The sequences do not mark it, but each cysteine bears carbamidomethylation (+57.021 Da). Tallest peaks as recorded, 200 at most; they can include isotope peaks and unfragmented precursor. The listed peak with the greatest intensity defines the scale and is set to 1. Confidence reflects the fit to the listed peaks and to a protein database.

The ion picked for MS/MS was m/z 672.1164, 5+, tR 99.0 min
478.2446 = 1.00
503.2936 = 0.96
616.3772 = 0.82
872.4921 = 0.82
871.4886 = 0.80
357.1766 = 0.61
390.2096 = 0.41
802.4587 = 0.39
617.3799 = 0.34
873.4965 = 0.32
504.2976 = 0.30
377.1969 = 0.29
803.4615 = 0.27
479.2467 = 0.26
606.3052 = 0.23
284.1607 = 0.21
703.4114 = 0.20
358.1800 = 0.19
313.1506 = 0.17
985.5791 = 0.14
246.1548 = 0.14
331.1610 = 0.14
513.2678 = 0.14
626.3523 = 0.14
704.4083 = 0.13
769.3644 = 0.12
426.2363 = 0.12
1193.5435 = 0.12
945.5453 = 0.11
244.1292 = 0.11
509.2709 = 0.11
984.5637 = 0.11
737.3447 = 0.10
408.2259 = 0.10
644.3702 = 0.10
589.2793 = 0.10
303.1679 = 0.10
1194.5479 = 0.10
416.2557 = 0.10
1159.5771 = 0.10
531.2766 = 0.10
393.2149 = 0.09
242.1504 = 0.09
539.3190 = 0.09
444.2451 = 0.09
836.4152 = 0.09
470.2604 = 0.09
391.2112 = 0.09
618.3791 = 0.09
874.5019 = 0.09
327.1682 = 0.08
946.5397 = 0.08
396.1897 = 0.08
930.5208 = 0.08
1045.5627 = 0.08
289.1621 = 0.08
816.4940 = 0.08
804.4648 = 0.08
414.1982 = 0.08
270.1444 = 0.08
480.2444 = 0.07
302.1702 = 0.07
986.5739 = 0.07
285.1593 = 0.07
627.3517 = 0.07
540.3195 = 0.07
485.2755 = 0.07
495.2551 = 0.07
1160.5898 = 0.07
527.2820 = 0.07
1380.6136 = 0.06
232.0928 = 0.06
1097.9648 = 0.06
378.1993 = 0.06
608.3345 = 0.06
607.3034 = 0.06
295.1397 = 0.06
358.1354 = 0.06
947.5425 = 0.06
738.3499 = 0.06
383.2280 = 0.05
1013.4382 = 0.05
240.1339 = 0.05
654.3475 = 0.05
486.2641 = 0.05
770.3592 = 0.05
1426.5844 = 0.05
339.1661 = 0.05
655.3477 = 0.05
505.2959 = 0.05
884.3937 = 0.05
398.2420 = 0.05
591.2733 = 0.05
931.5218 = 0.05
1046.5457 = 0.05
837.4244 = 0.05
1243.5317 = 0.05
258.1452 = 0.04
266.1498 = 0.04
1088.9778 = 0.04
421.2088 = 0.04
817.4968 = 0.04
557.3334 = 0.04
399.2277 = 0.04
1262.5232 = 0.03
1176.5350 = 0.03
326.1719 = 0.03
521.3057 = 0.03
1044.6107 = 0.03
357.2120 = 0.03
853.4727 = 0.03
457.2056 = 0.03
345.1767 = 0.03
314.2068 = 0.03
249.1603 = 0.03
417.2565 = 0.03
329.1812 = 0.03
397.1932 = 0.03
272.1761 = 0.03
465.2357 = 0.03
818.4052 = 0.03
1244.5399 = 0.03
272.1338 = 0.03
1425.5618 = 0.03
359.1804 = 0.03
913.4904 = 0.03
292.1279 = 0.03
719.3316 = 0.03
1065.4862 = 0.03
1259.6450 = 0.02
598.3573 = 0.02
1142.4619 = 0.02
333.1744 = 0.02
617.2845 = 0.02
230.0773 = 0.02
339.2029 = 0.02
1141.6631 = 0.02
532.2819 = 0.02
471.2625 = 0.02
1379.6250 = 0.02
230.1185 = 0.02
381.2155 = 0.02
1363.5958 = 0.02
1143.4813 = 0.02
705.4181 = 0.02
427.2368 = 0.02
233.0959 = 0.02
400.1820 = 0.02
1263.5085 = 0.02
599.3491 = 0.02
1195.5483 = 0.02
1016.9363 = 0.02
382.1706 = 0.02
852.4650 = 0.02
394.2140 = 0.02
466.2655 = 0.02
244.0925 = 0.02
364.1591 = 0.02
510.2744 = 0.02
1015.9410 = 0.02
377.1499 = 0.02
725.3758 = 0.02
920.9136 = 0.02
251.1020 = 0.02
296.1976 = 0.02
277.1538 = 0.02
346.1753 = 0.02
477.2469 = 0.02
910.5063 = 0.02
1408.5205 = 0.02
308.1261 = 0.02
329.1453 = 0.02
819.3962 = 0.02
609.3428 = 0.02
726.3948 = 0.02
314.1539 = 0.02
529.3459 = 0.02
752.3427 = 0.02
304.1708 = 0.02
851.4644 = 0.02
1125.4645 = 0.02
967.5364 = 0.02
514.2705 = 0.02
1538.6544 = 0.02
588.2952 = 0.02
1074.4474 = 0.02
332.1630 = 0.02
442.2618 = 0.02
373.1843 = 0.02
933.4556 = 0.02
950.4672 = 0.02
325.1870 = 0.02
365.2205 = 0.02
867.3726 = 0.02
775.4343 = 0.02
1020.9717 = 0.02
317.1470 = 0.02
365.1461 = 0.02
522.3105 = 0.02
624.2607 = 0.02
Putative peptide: no reliable match
Observed mass: 3355.546 Da

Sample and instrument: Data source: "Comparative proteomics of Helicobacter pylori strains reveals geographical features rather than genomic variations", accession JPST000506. The study profiles the whole proteomes of 7 Helicobacter pylori strains by LC-MS/MS. It searches the data against a non-redundant tryptic peptide database built from 52 sequenced H. pylori genomes, so that strains without a sequenced genome can also be analysed. Strains are clustered by proteome profile and compared with genome-based clustering, and phosphorylation sites are identified. The sample: organism: Helicobacter pylori. Digestion enzyme: trypsin.